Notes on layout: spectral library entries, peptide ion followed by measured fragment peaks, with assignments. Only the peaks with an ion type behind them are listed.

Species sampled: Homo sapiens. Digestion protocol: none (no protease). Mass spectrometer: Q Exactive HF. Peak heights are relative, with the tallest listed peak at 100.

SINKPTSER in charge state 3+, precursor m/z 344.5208
84.081 8 imm(K-NH3)
86.097 21 imm(L/I)
87.056 4 imm(N)
173.128 58 a2
175.119 5 y1
201.123 3 b2
243.145 4 int(NK)
391.193 5 y3
492.240 6 y4
571.283 5 y5-H2O
589.293 100 y5
717.387 6 y6
814.404 5 y7-NH3
831.429 6 y7
Certainty: 99%